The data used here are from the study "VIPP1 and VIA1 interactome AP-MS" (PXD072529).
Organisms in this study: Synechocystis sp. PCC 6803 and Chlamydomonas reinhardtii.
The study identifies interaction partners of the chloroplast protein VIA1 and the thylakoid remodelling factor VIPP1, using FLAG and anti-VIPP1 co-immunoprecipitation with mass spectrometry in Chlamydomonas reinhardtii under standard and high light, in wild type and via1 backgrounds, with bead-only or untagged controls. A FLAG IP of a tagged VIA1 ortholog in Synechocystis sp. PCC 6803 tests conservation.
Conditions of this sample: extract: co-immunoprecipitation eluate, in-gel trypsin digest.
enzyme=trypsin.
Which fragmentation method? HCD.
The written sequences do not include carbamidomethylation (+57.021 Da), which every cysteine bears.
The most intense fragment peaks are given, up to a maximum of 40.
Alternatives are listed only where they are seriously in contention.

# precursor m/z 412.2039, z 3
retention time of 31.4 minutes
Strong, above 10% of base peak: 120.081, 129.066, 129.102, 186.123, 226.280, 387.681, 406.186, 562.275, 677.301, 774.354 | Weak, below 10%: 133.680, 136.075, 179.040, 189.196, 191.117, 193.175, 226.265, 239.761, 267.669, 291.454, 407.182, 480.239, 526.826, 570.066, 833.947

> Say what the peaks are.
  406.186 y3
  562.275 y5
  677.301 y6
  774.354 y7
  387.681 y7^2
  480.239 y9^2
  129.066 b2
  186.123 int. GK
  120.081 F immonium

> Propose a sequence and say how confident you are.
GAFGKPN[Deamidated]GVCAR
P(correct): 0.99

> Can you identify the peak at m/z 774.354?
Peak at m/z 774.354, assigned y7: the last 7 residues (PNGVCAR), charge 1+.

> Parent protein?
Uncharacterized protein (CHLRE_09g388200v5, A8IZK3, Chlamydomonas reinhardtii), residues 117 to 128.

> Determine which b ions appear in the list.
b2.

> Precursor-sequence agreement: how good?
-2.1 ppm, based on a calculated m/z of 412.2048.